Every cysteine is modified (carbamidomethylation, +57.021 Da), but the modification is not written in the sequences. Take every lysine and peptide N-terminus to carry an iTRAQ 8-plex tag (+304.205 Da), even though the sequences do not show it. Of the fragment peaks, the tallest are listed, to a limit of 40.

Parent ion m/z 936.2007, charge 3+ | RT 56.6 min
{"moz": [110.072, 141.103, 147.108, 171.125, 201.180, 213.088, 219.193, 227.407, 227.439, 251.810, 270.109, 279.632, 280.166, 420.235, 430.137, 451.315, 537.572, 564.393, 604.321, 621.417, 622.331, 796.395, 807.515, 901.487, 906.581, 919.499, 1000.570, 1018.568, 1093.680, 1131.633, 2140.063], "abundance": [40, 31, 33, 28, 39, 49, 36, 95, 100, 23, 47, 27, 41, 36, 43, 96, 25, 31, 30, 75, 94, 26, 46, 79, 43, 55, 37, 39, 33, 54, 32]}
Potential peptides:
* DTTPLSVLCGPDIQVVSVGIK - high, 90%
Precursor mass error: +1.1 ppm; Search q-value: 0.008; Measured neutral mass: 2805.580 Da
Peak labels: b1 420.235; int. CGPD 430.137; y1 451.315; y2 564.393; b3-H2O 604.321; y3 621.417; b3 622.331; y5 807.515; b6-H2O 901.487; y6 906.581; b6 919.499; b7-H2O 1000.570; b7 1018.568; b8 1131.633

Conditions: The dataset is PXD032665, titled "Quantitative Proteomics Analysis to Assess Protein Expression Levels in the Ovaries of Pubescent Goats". Sample source (organism): Capra hircus. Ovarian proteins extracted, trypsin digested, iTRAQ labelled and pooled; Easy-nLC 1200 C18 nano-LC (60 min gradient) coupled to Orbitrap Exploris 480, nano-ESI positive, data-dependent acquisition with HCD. Recorded for this sample: strain: Anhui white goat; material: ovary; itraq mix: prepubertal and pubertal ovaries. The enzyme used for digestion was trypsin.